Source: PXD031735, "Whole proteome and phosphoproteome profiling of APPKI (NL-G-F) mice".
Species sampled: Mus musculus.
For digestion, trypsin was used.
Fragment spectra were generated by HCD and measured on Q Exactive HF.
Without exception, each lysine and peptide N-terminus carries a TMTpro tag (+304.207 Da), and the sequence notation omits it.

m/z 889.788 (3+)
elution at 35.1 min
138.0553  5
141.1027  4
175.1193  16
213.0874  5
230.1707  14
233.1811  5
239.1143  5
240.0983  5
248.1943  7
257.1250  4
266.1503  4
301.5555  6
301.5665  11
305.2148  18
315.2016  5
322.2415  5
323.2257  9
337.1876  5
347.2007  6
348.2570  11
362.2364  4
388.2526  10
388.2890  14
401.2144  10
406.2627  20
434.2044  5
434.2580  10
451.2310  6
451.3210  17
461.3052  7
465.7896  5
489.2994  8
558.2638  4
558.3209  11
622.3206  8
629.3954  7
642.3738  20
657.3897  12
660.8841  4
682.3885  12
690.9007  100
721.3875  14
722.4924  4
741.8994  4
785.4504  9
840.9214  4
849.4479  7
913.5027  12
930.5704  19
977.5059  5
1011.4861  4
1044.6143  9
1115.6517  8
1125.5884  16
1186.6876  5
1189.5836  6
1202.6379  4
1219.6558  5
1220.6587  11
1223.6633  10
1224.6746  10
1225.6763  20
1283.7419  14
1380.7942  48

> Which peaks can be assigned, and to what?
175.1193 = y_1+ +R | 401.2144 = y_3+ +PE | 930.5704 = y_5+ +PK | 465.7896 = y_5++ | 1044.6143 = y_6+ +N | 1115.6517 = y_7+ +A | 1186.6876 = y_8+ +A | 1283.7419 = y_9+ +P | 642.3738 = y_9++ | 1380.7942 = y_10+ +P | 690.9007 = y_10++ | 406.2627 = b_1+ +T | 682.3885 = y_10-NH3++ | 489.2994 = b_2-CH4SO+ | 622.3206 = b_3-H3PO4+ | 721.3875 = b_4-H3PO4+ | 849.4479 = b_5-H3PO4+ | 977.5059 = b_6-H3PO4+ | 1011.4861 = b_6-CH4SO+ | 1189.5836 = b_8-H3PO4+ | 213.0874 = PD internal | 257.1250 = QQ internal | 266.1503 = PPA internal | 337.1876 = PPAA internal | 451.2310 = PPAAN internal | 305.2148 = intact tag

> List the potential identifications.
TM(+15.99)S(+79.97)VQQPDPPAANPKPER (95%)

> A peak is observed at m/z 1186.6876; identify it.
Assignment for m/z 1186.6876: y_8+, i.e. the last 8 residues (AANPKPER), charge 1+.

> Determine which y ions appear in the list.
y1, y3, y5, y6, y7, y8, y9 and y10.

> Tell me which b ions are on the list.
b1.